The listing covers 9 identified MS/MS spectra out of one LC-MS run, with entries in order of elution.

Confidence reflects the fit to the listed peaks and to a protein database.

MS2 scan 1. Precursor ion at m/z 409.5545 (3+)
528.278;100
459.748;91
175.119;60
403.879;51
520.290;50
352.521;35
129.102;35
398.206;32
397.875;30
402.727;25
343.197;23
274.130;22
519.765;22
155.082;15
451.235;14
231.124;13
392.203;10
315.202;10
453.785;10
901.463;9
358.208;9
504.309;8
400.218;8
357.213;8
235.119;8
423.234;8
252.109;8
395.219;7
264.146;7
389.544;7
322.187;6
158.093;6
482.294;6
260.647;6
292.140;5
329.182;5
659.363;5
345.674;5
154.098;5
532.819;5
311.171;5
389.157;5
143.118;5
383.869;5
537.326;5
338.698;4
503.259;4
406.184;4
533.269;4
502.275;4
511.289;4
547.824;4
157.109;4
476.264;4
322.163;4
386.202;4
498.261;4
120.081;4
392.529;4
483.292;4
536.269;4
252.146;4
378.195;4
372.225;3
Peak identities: y1 +R (175.119) | y2 +F (322.187) | y3 +T (423.234) | y4 +P (520.290) | y4^2+ (260.647) | y5^2+ +R (338.698) | y6^2+ +Q (402.727) | y7^2+ +N (459.748) | y8^2+ +H (528.278) | y8^3+ (352.521) | y1-18 (157.109) | y1-17 (158.093) | y4-18 (502.275) | y4-17 (503.259) | y5-17 (659.363) | y7-17 (901.463) | y7-17^2+ (451.235) | y8-17^2+ (519.765) | b2-17 (292.140) | b3-17 (406.184) | b5-17^2+ (345.674) | a3 (395.219) | p-17^3+ (403.879) | internal-HN (252.109) | internal-HNQR (536.269) | F immonium (120.081)
Ranking: {"[Carbamyl]-KHNQRPTFR": "confident"}
Backbone bonds with an ion: 8 of 8
Taxon: Homo sapiens

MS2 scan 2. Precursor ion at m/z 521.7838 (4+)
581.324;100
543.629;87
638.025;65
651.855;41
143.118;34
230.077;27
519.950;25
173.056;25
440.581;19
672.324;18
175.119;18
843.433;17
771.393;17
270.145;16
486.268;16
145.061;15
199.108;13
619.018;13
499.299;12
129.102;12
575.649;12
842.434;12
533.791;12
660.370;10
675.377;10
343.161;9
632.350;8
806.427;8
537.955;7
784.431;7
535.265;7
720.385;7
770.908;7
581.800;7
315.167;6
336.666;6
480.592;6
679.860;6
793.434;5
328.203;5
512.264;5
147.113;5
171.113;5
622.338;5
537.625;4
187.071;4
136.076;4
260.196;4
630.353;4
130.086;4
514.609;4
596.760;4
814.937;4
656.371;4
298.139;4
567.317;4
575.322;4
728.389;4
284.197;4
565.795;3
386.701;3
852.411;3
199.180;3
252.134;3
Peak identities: y1 +R (175.119) | y5 (499.299) | y6^2+ +R (328.203) | y10^2+ (533.791) | y12^2+ +PR (660.370) | y12^3+ (440.581) | y13^3+ +H (486.268) | y14^3+ +T (519.950) | y15^2+ +A (814.937) | y15^3+ (543.629) | y16^3+ +L (581.324) | y17^3+ +L (619.018) | y18^3+ +G (638.025) | b1 +[Carbamyl]-E (173.056) | b2 +G (230.077) | b3 +L (343.161) | y12-17^2+ (651.855) | y13-17^2+ (720.385) | y14-17^2+ (770.908) | y15-17^2+ (806.427) | a1 (145.061) | a3 (315.167) | internal-GL-28 (143.118) | internal-GL (171.113) | internal-GLL (284.197)
Ranking: {"[Carbamyl]-EGLLATHPRPGQERPGVAR": "confident"}
Backbone bonds with an ion: 11 of 18
Taxon: Homo sapiens

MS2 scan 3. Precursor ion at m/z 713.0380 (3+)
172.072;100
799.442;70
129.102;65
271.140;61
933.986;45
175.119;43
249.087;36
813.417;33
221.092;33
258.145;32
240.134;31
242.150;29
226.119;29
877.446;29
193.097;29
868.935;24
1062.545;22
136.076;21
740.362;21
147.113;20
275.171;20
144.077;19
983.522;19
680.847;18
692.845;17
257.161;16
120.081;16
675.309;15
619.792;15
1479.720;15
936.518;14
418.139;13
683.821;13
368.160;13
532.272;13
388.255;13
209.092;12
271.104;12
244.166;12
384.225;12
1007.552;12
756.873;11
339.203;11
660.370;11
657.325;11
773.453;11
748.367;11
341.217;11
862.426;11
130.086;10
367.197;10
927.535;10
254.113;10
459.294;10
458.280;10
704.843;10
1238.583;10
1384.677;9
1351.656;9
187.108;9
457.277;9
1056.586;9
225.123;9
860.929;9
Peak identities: y1 +K (147.113) | y2 +Q (275.171) | y3 +L (388.255) | y4 +A (459.294) | y11^2+ (657.325) | y12 +A (1384.677) | y12^2+ (692.845) | y13^2+ +Q (756.873) | y14^2+ +L (813.417) | y15^2+ +Q (877.446) | y16^2+ +L (933.986) | y17^2+ +V (983.522) | b1 +[Carbamyl]-Q (172.072) | b2 +V (271.140) | b3 +L (384.225) | y1-18 (129.102) | y1-17 (130.086) | y2-18 (257.161) | y2-17 (258.145) | y13-17^2+ (748.367) | y15-17^2+ (868.935) | b2-17 (254.113) | b3-17 (367.197) | a1 (144.077) | internal-LQ (242.150) | internal-VLQ (341.217)
Ranking: {"[Carbamyl]-QVLQLQASHRESEEALQK": "confident"}
Backbone bonds with an ion: 11 of 17
Taxon: Homo sapiens

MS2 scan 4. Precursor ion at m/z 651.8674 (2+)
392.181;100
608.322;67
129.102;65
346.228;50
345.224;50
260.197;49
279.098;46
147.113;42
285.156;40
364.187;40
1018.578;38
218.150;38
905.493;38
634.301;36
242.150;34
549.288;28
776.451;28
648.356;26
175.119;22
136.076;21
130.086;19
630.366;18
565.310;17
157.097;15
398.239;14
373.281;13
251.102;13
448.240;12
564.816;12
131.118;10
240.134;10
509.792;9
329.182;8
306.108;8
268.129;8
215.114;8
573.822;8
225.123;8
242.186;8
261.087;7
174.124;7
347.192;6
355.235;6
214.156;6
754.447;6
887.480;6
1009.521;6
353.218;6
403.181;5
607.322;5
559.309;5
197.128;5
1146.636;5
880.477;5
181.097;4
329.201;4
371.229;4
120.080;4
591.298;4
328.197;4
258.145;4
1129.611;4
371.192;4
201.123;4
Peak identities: y1 +K (147.113) | y2 +A (218.150) | y3 +E (347.192) | y4 +T (448.240) | y5 +T (549.288) | y6 +V (648.356) | y7 +K (776.451) | y8 +E (905.493) | y9 +L (1018.578) | y9^2+ (509.792) | y10 +Q (1146.636) | y10^2+ (573.822) | b1 +[Carbamyl]-L (157.097) | b2 +Q (285.156) | b3 +L (398.239) | b6 +EKV (754.447) | y1-17 (130.086) | y2-17 (201.123) | y3-18 (329.182) | y8-18 (887.480) | y10-17 (1129.611) | y10-18^2+ (564.816) | y10-17^2+ (565.310) | b2-17 (268.129) | a1 (129.102) | internal-QL-28 (214.156) | internal-EK-18 (240.134) | internal-QL (242.150) | internal-EK (258.145) | internal-LEK-18 (353.218) | internal-QLE (371.192) | internal-LEK (371.229) | internal-TTEA (403.181)
Ranking: {"[Carbamyl]-LQLEKVTTEAK": "confident"}
Backbone bonds with an ion: 10 of 10

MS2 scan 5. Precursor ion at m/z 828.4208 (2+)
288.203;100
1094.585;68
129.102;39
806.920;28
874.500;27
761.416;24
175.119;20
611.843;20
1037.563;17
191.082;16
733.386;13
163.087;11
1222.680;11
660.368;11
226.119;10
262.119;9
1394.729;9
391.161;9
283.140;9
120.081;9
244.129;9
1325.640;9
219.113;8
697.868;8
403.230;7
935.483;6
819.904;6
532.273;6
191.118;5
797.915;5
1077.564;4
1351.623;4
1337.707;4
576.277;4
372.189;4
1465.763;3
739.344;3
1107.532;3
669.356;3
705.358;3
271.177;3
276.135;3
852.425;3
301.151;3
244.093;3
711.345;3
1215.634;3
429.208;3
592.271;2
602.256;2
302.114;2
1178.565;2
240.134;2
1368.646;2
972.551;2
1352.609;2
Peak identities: y1 +R (175.119) | y2 +L (288.203) | y3 +D (403.230) | y4 +E (532.273) | y5 +K (660.368) | y6 +T (761.416) | y7 +L (874.500) | y8 +Y (1037.563) | y9 +G (1094.585) | y10 +K (1222.680) | y10^2+ (611.843) | y11 +D (1337.707) | y11^2+ (669.356) | y12 +G (1394.729) | y12^2+ (697.868) | y13 +A (1465.763) | y13^2+ (733.386) | b1 +[Carbamyl]-F (191.082) | b2 +A (262.119) | b12 (1368.646) | y2-17 (271.177) | y9-17 (1077.564) | b6-17 (602.256) | b12-17 (1351.623) | a1 (163.087) | p-17^2+ (819.904) | internal-AGD (244.093) | internal-DK (244.129) | internal-GDK (301.151) | internal-AGDK (372.189) | F immonium (120.081)
Ranking: {"[Carbamyl]-FAGDKGYLTKEDLR": "confident"}
Backbone bonds with an ion: 13 of 13
Taxon: Homo sapiens

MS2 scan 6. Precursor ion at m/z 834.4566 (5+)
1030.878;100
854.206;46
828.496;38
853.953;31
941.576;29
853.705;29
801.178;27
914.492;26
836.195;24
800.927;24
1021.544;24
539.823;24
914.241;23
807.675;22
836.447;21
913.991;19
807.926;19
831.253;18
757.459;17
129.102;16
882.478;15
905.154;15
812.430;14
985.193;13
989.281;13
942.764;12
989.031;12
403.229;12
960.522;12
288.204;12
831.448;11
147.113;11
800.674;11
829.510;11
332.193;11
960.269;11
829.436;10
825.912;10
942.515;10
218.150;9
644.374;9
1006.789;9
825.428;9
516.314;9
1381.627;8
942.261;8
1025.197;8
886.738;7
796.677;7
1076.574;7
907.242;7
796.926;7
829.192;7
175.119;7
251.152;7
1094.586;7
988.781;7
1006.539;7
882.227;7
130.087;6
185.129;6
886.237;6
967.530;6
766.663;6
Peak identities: y1 +K (147.113) | y2 +A (218.150) | y3 +N (332.193) | y4 +A (403.229) | y5 +L (516.314) | y6 +Q (644.374) | y7 +L (757.459) | y8 +A (828.496) | y9 +L (941.576) | y10^2+ +H (539.823) | b2 +LA (185.129) | b19^2+ (1094.586) | b27^3+ (985.193) | b28^3+ +H (1030.878) | b29^3+ +H (1076.574) | y1-18 (129.102) | y1-17 (130.087)
Ranking: {"LAELLLEREPLC[Carbamidomethyl]LRPEAPSRAPAEGPSHHLALQLANAK": "fairly confident"}
Backbone bonds with an ion: 13 of 37
Taxon: Homo sapiens

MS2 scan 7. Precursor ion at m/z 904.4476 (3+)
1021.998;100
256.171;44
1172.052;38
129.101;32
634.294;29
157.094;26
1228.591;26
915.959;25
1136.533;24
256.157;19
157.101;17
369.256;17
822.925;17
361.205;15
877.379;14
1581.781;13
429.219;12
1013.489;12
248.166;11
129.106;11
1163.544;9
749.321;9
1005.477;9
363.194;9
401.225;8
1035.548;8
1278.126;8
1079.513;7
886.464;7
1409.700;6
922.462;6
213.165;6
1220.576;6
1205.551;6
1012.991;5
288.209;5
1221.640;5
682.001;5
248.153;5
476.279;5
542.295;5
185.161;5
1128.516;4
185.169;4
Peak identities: y5 (634.294) | y6 +D (749.321) | y7 +Q (877.379) | y8 +K (1005.477) | y10 +AE (1205.551) | y14^2+ (822.925) | y16^2+ +AD (915.959) | y18^2+ +PD (1021.998) | y19^2+ +D (1079.513) | y20^2+ +N (1136.533) | y21^2+ +A (1172.052) | y22^2+ +L (1228.591) | y23^2+ +V (1278.126) | b1 +[Carbamyl]-I (157.094) | y18-18^2+ (1012.991) | y18-17^2+ (1013.489) | y21-17^2+ (1163.544) | a1 (129.101)
Ranking: {"[Carbamyl]-IVLANDPDADRLAVAEKQDSGEWR": "confident"}
Backbone bonds with an ion: 13 of 23
Taxon: Homo sapiens

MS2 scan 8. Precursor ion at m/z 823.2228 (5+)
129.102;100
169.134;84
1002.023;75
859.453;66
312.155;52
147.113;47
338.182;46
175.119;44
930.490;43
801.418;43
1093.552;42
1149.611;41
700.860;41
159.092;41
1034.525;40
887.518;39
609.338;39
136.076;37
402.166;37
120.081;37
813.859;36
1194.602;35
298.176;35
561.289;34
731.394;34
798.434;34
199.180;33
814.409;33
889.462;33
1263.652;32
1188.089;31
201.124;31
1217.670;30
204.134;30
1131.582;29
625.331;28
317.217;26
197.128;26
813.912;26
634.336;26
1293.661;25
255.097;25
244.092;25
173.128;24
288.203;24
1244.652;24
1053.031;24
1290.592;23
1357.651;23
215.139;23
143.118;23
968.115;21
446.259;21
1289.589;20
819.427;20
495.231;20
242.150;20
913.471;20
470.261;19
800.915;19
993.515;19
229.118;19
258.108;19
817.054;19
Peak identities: y1 +K (147.113) | y2 +G (204.134) | y3 +L (317.217) | y4 +E (446.259) | y5 +D (561.289) | y7 +AV (731.394) | y9 +GA (859.453) | y10 +A (930.490) | y11 +Y (1093.552) | y12 +T (1194.602) | y13 +V (1293.661) | y17^2+ (889.462) | y19^2+ +PQ (1002.023) | y22^2+ +DEQ (1188.089) | b2 +PV (197.128) | b3 +D (312.155) | b8 (913.471) | b12^2+ (634.336) | b15^2+ +LQE (819.427) | y1-18 (129.102) | y19-17^2+ (993.515) | y25-17^2+ (1357.651) | b12-18^2+ (625.331) | a2 (169.134) | internal-LS-28 (173.128) | internal-LS (201.124) | internal-DL (229.118) | internal-LQ (242.150) | internal-QE (258.108) | internal-PLS (298.176) | internal-HVT (338.182) | internal-LQEV (470.261) | Y immonium (136.076) | W immonium (159.092)
Ranking: {"PVDLSKWSGPLSLQEVDEQPQHPLHVTYAGAAVDELGK at M+1": "fairly confident"}
Backbone bonds with an ion: 19 of 37
Taxon: Homo sapiens

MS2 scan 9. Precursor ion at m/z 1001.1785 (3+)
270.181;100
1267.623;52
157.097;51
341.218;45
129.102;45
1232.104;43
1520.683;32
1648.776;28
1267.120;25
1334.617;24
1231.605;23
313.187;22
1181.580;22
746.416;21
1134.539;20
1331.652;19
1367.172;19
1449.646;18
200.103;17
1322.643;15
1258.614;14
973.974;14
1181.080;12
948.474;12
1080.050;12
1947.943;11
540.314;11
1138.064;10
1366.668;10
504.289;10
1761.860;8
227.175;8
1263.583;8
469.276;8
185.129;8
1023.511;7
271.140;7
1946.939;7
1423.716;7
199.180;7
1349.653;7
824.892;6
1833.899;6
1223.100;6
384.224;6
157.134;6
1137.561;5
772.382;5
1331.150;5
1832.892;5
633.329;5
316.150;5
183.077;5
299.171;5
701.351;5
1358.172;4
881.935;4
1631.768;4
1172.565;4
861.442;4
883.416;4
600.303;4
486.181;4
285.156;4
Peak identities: y4 (504.289) | y5 +E (633.329) | y6 +L (746.416) | y7 +D (861.442) | y8 +S (948.474) | y10 +GE (1134.539) | y11 +E (1263.583) | y12 +A (1334.617) | y13 +D (1449.646) | y14 +A (1520.683) | y15 +K (1648.776) | y15^2+ (824.892) | y16 +I (1761.860) | y17 +A (1832.892) | y18 +N (1946.939) | y18^2+ (973.974) | y19^2+ +V (1023.511) | y20^2+ +L (1080.050) | y21^2+ +D (1137.561) | y22^2+ +S (1181.080) | y23^2+ +T (1231.605) | y24^2+ +A (1267.120) | y25^2+ +Q (1331.150) | y26^2+ +A (1366.668) | b1 +[Carbamyl]-I (157.097) | b2 +L (270.181) | b3 +A (341.218) | b4 +Q (469.276) | b5 +A (540.314) | y22-17^2+ (1172.565) | y23-17^2+ (1223.100) | y24-17^2+ (1258.614) | y25-17^2+ (1322.643) | a1 (129.102) | internal-LA-28 (157.134) | internal-LA (185.129) | internal-AQ (200.103) | internal-AQA (271.140) | internal-VNA (285.156) | internal-NAI (299.171) | internal-LAQ (313.187) | internal-SDL (316.150) | internal-LAQA (384.224) | y21^2+ iso1 (1138.064) | y22^2+ iso1 (1181.580) | y23^2+ iso1 (1232.104) | y24^2+ iso1 (1267.623) | y26^2+ iso1 (1367.172) | y17 iso1 (1833.899) | y18 iso1 (1947.943)
Ranking: {"[Carbamyl]-ILAQATSDLVNAIKADAEGESDLENSRK": "confident"}
Backbone bonds with an ion: 23 of 27
Taxon: Homo sapiens

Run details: Origin (species): Homo sapiens. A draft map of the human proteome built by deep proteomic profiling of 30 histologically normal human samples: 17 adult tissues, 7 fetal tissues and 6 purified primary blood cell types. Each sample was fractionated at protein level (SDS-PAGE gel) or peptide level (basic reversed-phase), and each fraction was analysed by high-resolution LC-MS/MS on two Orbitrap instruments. Experimental condition: clinical group: histologically normal; time: adult; material: natural killer cells; extract: basic reversed-phase peptide fractionation; method: basic reversed-phase fractionation, LTQ Orbitrap Elite; fraction: 27. Proteolysis was carried out with trypsin. Peptides were fragmented with HCD.